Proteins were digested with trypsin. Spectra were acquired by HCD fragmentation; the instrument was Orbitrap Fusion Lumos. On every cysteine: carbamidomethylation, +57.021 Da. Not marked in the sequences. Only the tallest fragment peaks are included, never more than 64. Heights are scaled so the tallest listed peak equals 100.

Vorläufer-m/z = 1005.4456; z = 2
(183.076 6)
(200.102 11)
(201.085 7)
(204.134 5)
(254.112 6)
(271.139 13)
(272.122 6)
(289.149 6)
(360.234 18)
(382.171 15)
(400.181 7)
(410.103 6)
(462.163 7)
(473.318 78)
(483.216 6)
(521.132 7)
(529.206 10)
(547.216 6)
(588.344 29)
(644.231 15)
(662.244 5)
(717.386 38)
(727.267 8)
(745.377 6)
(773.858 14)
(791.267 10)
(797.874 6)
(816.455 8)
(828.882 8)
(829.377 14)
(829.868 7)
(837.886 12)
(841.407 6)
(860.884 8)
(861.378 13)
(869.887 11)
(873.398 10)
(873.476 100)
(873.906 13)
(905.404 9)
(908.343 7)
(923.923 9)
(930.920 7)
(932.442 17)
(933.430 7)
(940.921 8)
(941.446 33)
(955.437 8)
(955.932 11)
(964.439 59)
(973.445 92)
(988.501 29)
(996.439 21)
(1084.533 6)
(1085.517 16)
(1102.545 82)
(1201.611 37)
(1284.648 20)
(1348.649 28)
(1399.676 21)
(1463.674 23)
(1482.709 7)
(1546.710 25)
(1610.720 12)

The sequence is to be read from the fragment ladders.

At charge 2+, a precursor m/z of 1005.4456 gives a neutral mass of 2008.877 Da.

y ions read from the C-terminal end; the starting point is water plus a proton (19.018):
y2 204.134: +185.116 = a gap consistent with G + K
y3 360.234: +156.100 = R
y4 473.318: +113.084 = L/I
y5 588.344: +115.026 = D
y6 717.386: +129.042 = E
y7 816.455: +99.069 = V
y8 873.476: +57.021 = G
y9 988.501: +115.025 = D
y10 1102.545: +114.044 = N
y11 1201.611: +99.066 = V
y12 1348.649: +147.038 = M(+15.99)
y13 1463.674: +115.025 = D
y14 1610.720: +147.046 = M(+15.99)
How far from the last y ion to MH+? 399.16 = an unresolved gap

In the b series, reading runs from the N-terminus and begins at a proton (1.007):
b2 201.085: +200.078 = a gap consistent with A + E
b3 272.122: +71.037 = A
b4 400.181: +128.059 = Q
b5 547.216: +147.035 = M(+15.99)
b6 662.244: +115.028 = D
b8 908.343: +246.099 = a gap consistent with M(+15.99) + V

What the steps support is [200.078]AQM(ox)DM(ox)VNDGVEDLR[185.116]; they leave the rest open. Leu and Ile weigh the same, so both are written L.

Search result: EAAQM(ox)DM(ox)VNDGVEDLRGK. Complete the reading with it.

- EA: calculated 200.080, observed 200.078
- GK: calculated 185.116, observed 185.116
Calculated mass 2008.883 Da; observed 2008.877 Da.

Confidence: 99%
Ions assigned: 183.08 (b2-H2O), 200.10 (internal AQ), 201.09 (b2), 204.13 (y2), 254.11 (b3-H2O), 271.14 (internal AAQ), 272.12 (b3), 360.23 (y3), 382.17 (b4-H2O), 400.18 (b4), 410.10 (internal M(ox)DM(ox)), 462.16 (internal AQM(ox)D), 473.32 (y4), 483.22 (b5-CH4SO), 529.21 (b5-H2O), 547.22 (b5), 588.34 (y5), 644.23 (b6-H2O), 662.24 (b6), 717.39 (y6), 791.27 (b7-H2O), 816.46 (y7), 837.89 (y15-CH4SO(2+)), 860.88 (y15-H2O(2+)), 861.38 (y15-NH3(2+)), 869.89 (y15(2+)), 873.48 (y8), 905.40 (y16(2+)), 908.34 (b8), 940.92 (y17(2+)), 973.45 (parent-CH4SO(2+)), 988.50 (y9), 996.44 (parent-H2O(2+)), 1084.53 (y10-H2O), 1085.52 (y10-NH3), 1102.55 (y10), 1201.61 (y11), 1284.65 (y12-CH4SO), 1348.65 (y12), 1399.68 (y13-CH4SO), 1463.67 (y13), 1546.71 (y14-CH4SO), 1610.72 (y14)